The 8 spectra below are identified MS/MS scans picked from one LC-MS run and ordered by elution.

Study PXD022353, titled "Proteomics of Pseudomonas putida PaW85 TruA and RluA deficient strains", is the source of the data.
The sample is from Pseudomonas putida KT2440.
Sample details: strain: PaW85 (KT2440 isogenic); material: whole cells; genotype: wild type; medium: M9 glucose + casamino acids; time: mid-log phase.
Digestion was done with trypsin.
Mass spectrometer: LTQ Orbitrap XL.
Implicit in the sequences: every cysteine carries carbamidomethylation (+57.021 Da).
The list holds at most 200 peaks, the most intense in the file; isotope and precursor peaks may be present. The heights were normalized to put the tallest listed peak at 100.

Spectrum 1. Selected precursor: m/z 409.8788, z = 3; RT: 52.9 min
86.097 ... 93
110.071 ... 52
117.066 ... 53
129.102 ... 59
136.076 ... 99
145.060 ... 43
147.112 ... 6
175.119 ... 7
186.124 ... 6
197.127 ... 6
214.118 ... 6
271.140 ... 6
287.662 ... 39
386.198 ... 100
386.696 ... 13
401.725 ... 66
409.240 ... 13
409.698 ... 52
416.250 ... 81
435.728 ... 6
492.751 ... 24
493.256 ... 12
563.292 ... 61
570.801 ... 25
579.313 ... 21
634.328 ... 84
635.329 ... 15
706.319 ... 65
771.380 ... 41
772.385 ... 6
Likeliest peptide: SGVNVHAGAPYR
Match confidence: high, 99%
Molecular formula: C53H82N18O16; Share of listed intensity explained: 57%; Backbone bonds with an ion: 8 of 11; Taxon: Pseudomonas putida
Assigned peaks:
- 110.071: immonium H
- 117.066: a2
- 136.076: immonium Y
- 145.060: b2
- 175.119: y1
- 186.124: VN-CO internal
- 214.118: VN internal
- 271.140: GVN internal
- 386.198: y7^2+
- 386.696: y7^2+ 13C
- 435.728: y8^2+
- 492.751: y9^2+
- 493.256: y9^2+ 13C
- 563.292: y5
- 570.801: y11^2+
- 634.328: y6
- 635.329: y6 13C
- 771.380: y7
- 772.385: y7 13C

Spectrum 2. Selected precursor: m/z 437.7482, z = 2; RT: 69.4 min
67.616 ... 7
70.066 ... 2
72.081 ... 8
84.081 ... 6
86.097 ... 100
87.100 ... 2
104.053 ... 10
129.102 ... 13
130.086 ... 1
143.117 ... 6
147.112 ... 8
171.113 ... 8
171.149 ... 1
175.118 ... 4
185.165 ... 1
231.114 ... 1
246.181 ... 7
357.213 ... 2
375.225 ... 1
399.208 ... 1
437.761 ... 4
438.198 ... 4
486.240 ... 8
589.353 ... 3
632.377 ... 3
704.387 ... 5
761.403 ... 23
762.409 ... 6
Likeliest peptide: LGDTIEVK
Match confidence: high, 99%
Molecular formula: C38H67N9O14; Share of listed intensity explained: 81%; Backbone bonds with an ion: 6 of 7; Taxon: Pseudomonas putida
Assigned peaks:
- 72.081: immonium V
- 84.081: immonium K-NH3
- 86.097: immonium L/I
- 87.100: immonium L/I 13C
- 129.102: y1-H2O
- 130.086: y1-NH3
- 143.117: a2
- 147.112: y1
- 171.113: b2
- 246.181: y2
- 357.213: y3-H2O
- 375.225: y3
- 589.353: y5
- 704.387: y6
- 761.403: y7
- 762.409: y7 13C

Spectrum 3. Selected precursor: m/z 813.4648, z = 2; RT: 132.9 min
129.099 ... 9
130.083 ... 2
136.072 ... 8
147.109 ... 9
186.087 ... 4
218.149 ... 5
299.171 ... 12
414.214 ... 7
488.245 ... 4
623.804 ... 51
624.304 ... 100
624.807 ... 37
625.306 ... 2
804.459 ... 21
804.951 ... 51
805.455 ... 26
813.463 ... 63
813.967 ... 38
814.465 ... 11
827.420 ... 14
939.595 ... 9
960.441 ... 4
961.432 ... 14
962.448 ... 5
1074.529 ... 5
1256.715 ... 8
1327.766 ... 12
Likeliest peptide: QGIASTEPLRLELAK
Match confidence: fairly high, 90%
Molecular formula: C71H124N20O23; Share of listed intensity explained: 49%; Backbone bonds with an ion: 5 of 14; Taxon: Pseudomonas putida
Assigned peaks:
- 186.087: b2
- 218.149: y2
- 299.171: b3
- 804.459: prec-H2O^2+
- 804.951: prec-NH3^2+
- 805.455: prec-NH3^2+ 13C
- 813.463: prec^2+
- 813.967: prec^2+ 13C
- 814.465: prec^2+ 13C2
- 939.595: y8
- 1256.715: y11
- 1327.766: y12

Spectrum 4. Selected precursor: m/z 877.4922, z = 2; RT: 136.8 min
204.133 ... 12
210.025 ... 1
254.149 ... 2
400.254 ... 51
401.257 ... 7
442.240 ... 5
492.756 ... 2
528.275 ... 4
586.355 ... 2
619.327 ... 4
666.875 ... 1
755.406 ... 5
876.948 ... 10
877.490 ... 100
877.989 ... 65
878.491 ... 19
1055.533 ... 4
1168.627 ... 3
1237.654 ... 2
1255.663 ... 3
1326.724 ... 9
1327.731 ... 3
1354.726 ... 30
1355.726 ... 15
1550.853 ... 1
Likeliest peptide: RGLDVVDTGAAISVPVGK
Match confidence: fairly high, 90%
Molecular formula: C76H132N22O25; Share of listed intensity explained: 97%; Backbone bonds with an ion: 8 of 17; Taxon: Pseudomonas putida
Assigned peaks:
- 204.133: y2
- 254.149: PVG internal
- 400.254: y4
- 401.257: y4 13C
- 442.240: b4
- 492.756: b10^2+
- 528.275: b11^2+
- 586.355: y6
- 619.327: b13-H2O^2+
- 755.406: b7
- 877.490: prec^2+
- 877.989: prec^2+ 13C
- 878.491: prec^2+ 13C2
- 1055.533: b11
- 1168.627: b12
- 1237.654: b13-H2O
- 1255.663: b13
- 1326.724: a14
- 1327.731: a14 13C
- 1354.726: b14
- 1355.726: b14 13C
- 1550.853: b16

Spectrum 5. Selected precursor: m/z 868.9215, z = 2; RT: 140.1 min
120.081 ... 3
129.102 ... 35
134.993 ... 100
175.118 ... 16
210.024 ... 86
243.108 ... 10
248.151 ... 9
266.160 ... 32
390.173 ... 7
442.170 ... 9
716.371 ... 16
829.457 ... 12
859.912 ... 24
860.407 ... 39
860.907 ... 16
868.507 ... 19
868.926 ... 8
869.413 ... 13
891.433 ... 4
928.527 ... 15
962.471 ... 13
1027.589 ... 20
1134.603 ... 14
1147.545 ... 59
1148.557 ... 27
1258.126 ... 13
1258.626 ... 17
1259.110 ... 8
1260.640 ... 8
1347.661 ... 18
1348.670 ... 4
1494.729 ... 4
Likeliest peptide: QNFSIGQAYYFKDR
Match confidence: high, 99%
Molecular formula: C80H113N21O23; Share of listed intensity explained: 38%; Backbone bonds with an ion: 7 of 13; Taxon: Pseudomonas putida
Assigned peaks:
- 120.081: immonium F
- 175.118: y1
- 243.108: b2
- 390.173: b3
- 859.912: prec-H2O^2+
- 860.407: prec-NH3^2+
- 860.907: prec-NH3^2+ 13C
- 868.926: prec^2+
- 891.433: y6
- 962.471: y7
- 1147.545: y9
- 1148.557: y9 13C
- 1260.640: y10
- 1347.661: y11
- 1348.670: y11 13C
- 1494.729: y12

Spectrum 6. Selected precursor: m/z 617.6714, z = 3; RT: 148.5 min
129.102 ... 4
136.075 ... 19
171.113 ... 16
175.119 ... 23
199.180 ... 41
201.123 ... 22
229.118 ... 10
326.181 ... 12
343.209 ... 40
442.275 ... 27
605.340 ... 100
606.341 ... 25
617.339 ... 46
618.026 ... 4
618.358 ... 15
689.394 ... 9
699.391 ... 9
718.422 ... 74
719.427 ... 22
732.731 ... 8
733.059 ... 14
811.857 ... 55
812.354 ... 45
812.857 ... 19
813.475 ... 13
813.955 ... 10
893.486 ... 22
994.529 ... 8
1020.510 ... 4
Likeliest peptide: VEGKLEYNSLLYVPAR
Match confidence: fairly high, 90%
Molecular formula: C85H135N21O25; Share of listed intensity explained: 53%; Backbone bonds with an ion: 7 of 15; Taxon: Pseudomonas putida
Assigned peaks:
- 136.075: immonium Y
- 175.119: y1
- 201.123: a2
- 229.118: b2
- 326.181: y3-NH3
- 343.209: y3
- 442.275: y4
- 605.340: y5
- 606.341: y5 13C
- 718.422: y6
- 719.427: y6 13C
- 1020.510: b9

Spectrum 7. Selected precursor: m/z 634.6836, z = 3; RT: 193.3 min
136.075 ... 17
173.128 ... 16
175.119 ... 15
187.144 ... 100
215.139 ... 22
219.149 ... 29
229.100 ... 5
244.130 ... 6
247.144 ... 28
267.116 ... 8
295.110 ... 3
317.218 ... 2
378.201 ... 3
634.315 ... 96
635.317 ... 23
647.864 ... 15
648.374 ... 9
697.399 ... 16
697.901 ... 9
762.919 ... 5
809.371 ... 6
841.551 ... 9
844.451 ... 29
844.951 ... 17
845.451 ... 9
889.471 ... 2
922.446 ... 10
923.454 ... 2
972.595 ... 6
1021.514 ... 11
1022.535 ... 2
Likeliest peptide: TIYMVGAGHMGGAILLGLK
Match confidence: fairly high, 90%
Molecular formula: C86H144N22O22S2; Share of listed intensity explained: 51%; Backbone bonds with an ion: 7 of 18; Taxon: Pseudomonas putida
Assigned peaks:
- 136.075: immonium Y
- 187.144: a2
- 215.139: b2
- 267.116: YM-CO internal
- 295.110: YM internal
- 317.218: y3
- 378.201: b3
- 647.864: y14^2+
- 697.399: y15^2+
- 697.901: y15^2+ 13C
- 762.919: y16^2+
- 841.551: y9
- 844.451: y17^2+
- 844.951: y17^2+ 13C
- 845.451: y17^2+ 13C2
- 972.595: y10

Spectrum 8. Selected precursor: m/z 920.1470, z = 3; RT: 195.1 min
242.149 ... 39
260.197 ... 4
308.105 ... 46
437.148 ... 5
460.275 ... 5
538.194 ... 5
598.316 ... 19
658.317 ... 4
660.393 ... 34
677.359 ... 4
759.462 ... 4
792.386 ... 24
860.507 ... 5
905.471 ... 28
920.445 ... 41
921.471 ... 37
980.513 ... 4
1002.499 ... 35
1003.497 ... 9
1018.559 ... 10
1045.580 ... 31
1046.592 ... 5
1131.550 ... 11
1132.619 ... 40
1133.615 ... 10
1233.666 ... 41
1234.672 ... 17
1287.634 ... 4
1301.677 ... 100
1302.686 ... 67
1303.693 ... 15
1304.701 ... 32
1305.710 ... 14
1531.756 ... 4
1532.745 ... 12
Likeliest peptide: AVALDQPVADFQAQATSGQTVSLAELK
Match confidence: fairly high, 90%
Molecular formula: C120H196N32O42; Share of listed intensity explained: 41%; Backbone bonds with an ion: 12 of 26; Taxon: Pseudomonas putida
Assigned peaks:
- 242.149: b3
- 260.197: y2
- 460.275: y4
- 598.316: b6
- 658.317: PVADFQ internal
- 660.393: y6
- 677.359: b7-H2O
- 759.462: y7
- 860.507: y8
- 980.513: b10
- 1045.580: y10
- 1046.592: y10 13C
- 1132.619: y11
- 1133.615: y11 13C
- 1233.666: y12
- 1234.672: y12 13C
- 1304.701: y13
- 1305.710: y13 13C